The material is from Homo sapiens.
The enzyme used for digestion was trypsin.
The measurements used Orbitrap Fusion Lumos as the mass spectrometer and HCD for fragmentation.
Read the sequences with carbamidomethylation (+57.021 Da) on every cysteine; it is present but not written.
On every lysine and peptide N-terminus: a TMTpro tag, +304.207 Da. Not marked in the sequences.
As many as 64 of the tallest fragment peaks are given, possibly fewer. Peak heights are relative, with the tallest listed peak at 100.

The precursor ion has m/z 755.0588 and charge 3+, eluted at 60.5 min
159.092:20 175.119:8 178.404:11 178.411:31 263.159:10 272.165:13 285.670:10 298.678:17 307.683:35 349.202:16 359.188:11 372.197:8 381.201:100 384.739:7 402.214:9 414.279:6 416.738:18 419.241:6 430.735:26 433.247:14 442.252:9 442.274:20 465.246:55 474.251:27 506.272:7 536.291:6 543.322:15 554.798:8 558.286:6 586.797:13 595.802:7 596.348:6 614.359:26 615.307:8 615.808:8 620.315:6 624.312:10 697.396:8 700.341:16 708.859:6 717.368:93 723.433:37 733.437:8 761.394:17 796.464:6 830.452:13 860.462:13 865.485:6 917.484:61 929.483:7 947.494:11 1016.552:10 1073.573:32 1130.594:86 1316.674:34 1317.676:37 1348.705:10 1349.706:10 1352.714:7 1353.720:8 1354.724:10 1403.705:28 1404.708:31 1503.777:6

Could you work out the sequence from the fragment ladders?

The uncharged mass of the precursor at m/z 755.0588 (3+) is 2262.155 Da.

y ions, from the C-terminus, starting at water plus a proton (19.018):
y1 175.119: +156.101 = R
y3 419.241: +244.122 = possibly F + P, or L/I + M (order not shown)
y4 506.272: +87.031 = S
y5 620.315: +114.043 = N
y6 717.368: +97.053 = P
y7 830.452: +113.084 = L/I
y8 917.484: +87.032 = S
y9 1016.552: +99.068 = V
y10 1073.573: +57.021 = G
y11 1130.594: +57.021 = G
y12 1316.674: +186.080 = W
y13 1403.705: +87.031 = S
Last y ion to whole peptide (MH+): 859.46 = a gap (residues unknown)

b ladder, starting at 1.007 for a proton, read from the N-terminus:
b1 442.274: +441.267 = H with the terminal +304.21
b2 543.322: +101.048 = T
b3 614.359: +71.037 = A
b4 761.394: +147.035 = M(+15.99)
b5 860.462: +99.068 = V
b6 947.494: +87.032 = S

Putting the steps together: HTAM[Oxidation]VSWGGVSLPNS<gap 244.122>R. This is not a full sequence. I and L are not distinguished.

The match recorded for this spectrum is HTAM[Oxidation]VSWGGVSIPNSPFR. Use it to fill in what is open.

The gap of 244.122 is PF, calculated 244.121.
The peptide's calculated mass is 2262.154 Da.

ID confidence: confident
Fragment ions:
b4^2+: 381.201
y6: 717.368
y11: 1130.594
y8: 917.484
b6-H2O^2+: 465.246
y12 iso1: 1317.676
b3^2+: 307.683
y12: 1316.674
y10: 1073.573
y13 iso1: 1404.708
y13: 1403.705
b6^2+: 474.251
b5^2+: 430.735
b3: 614.359
immonium W: 159.092
b1: 442.274
b4: 761.394
b3-H2O^2+: 298.678
y6-NH3: 700.341
b2: 543.322
b8-H2O^2+: 586.797
b2^2+: 272.165
y7: 830.452
b5: 860.462
y6^2+: 359.188
b6: 947.494
b2-H2O^2+: 263.159
b9^2+: 624.312
y9: 1016.552
y3-NH3: 402.214
b4-H2O^2+: 372.197
b4-CH4SO: 697.396
b9-H2O^2+ iso1: 615.808
b9-H2O^2+: 615.307
y1: 175.119
y4: 506.272
b8^2+: 595.802
b6-H2O: 929.483
b5-CH4SO: 796.464
b3-H2O: 596.348
y3: 419.241
a1: 414.279
b7-H2O^2+: 558.286
y5: 620.315